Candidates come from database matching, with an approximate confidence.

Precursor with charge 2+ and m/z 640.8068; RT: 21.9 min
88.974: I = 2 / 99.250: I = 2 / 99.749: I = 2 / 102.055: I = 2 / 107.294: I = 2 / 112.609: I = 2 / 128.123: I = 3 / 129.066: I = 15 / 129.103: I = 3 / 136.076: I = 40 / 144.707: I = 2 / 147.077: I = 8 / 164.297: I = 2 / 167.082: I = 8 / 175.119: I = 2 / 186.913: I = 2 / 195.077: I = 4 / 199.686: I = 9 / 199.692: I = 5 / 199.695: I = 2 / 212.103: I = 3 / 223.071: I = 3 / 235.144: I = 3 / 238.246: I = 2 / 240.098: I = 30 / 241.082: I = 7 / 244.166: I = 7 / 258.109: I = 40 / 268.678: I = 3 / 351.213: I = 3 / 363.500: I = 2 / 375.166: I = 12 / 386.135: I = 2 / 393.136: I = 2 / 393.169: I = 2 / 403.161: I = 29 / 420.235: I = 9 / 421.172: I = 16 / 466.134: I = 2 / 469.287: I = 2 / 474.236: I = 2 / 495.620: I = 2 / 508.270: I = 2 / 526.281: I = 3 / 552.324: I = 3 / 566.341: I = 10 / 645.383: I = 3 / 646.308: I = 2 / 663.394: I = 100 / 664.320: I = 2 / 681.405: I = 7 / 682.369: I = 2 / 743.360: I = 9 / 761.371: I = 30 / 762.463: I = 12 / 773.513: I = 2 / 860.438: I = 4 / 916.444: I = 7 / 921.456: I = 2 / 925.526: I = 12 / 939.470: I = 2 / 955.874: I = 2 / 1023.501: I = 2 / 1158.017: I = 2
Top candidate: EQYVPPRS[Phospho]PK
Posterior probability: 0.99
Modifications: phosphorylation on S8
Formula: C54H86N15O19P
Calculated monoisotopic mass: 1279.5962 Da
Intensity explained: 71%
Cleavages seen: 5 of 9
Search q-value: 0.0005
Organism: Homo sapiens
Residues the ladder does not order: E1-Q2, P6-S8, P9-K10
Peak annotations:
- a1, 102.055
- y1-H2O, 129.103
- imm Y, 136.076
- b2-H2O, 240.098
- b2-NH3, 241.082
- y2, 244.166
- b2, 258.109
- internal PPR, 351.213
- b3-H2O, 403.161
- b3, 421.172
- y4-H3PO4, 469.287
- y5-H3PO4, 566.341
- y5-H2O, 646.308
- y6-H3PO4, 663.394
- y5, 664.320
- y6-H2O, 743.360
- y6, 761.371
- y7-H3PO4, 762.463
- y7, 860.438
- y8-H3PO4, 925.526
- b8-H3PO4, 939.470
- y8, 1023.501

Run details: The sample analysed here came from Homo sapiens. Recorded for this sample: strain: U2OS expressing HA-RelA; material: HA-RelA immunoprecipitate from cell lysate; genotype: stable HA-RelA expression; extract: TiO2 phosphopeptide enrichment; medium: DMEM with 10% fetal bovine serum. Digest: trypsin. Note that the data were acquired on Q Exactive HF with CID fragmentation.